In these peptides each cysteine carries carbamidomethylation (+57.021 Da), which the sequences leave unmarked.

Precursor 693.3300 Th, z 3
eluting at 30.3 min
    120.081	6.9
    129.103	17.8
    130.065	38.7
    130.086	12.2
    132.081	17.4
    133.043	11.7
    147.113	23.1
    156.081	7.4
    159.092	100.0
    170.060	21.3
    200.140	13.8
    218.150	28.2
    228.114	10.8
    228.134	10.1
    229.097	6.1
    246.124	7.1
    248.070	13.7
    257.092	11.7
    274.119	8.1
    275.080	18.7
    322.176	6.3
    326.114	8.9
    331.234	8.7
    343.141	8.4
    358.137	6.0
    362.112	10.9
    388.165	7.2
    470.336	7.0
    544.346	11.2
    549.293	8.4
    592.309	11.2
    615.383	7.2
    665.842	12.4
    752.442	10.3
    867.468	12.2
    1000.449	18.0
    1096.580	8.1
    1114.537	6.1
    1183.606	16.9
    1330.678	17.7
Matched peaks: y1 (147.11) | y2 (218.15) | y3 (331.23) | y6 (544.35) | y7 (615.38) | y8 (752.44) | y9 (867.47) | y11 (1096.58) | y12 (1183.61) | y12 2+ (592.31) | y13 (1330.68) | y13 2+ (665.84) | b2 (274.12) | y1-H2O (129.10) | y1-NH3 (130.09) | y2-H2O (200.14) | b3-H2O (343.14) | a2 (246.12) | internal NI (228.13) | internal SC (248.07) | internal CN (275.08) | internal SCN (362.11) | internal CNI (388.17) | Imm-F (120.08) | Imm-C(cam) (133.04) | Imm-W (159.09)
Best match: WSSCNIFSTQDHAAAAIAK (confidence 99%)
Modified residues: only the fixed ones; Chemical formula: C90H136N26O29S; Mass error: -0.3 ppm; Cleavages seen: 11 of 18; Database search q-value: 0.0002; From protein: Adenosylhomocysteinase (AHCY, P23526); Protein positions: 76-94; Taxon: Homo sapiens; Order not shown by the fragments: W1-S2, S3-I6, T9-Q10

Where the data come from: Peptides were produced with trypsin as the protease. What were the spectra measured on? Q Exactive.